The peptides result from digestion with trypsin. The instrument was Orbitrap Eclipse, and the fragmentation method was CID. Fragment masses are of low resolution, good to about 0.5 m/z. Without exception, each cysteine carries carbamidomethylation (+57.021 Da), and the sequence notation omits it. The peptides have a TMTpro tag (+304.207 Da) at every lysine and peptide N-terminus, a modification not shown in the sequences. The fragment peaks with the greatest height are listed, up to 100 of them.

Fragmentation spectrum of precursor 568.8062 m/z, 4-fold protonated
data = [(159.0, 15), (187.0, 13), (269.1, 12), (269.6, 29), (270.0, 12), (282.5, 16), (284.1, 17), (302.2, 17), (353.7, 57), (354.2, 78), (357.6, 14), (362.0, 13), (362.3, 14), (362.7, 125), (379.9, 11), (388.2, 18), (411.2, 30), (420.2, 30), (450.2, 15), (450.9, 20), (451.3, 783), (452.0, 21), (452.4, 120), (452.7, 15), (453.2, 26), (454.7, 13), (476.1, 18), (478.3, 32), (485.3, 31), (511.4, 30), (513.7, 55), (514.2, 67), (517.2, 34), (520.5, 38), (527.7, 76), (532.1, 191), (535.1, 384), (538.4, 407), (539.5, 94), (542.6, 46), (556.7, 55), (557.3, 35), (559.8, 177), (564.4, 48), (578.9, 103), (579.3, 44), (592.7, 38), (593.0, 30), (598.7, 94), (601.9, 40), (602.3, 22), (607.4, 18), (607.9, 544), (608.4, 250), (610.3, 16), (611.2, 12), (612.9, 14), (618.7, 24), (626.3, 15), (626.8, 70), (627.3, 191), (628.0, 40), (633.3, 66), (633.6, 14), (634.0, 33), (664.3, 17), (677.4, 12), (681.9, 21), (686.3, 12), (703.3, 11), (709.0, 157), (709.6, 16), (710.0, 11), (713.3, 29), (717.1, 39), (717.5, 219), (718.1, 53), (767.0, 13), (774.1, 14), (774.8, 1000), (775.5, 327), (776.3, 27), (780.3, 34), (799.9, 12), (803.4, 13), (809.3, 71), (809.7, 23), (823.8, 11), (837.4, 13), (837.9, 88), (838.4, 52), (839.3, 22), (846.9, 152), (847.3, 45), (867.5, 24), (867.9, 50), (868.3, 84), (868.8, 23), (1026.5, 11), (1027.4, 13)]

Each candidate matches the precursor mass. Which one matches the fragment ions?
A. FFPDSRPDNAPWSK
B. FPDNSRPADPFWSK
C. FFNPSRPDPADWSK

Answer: C

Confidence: confident, 99%
Ions assigned: 451.3 [y1]; 538.4 [y2]; 362.7 [y3²⁺]; 837.9 [y12²⁺]; 607.9 [y13³⁺]; 713.3 [b3]; 633.3 [b8²⁺]; 681.9 [b9²⁺]; 717.5 [b10²⁺]; 774.8 [b11²⁺]; 868.3 [b12²⁺]; 539.5 [y2 13C]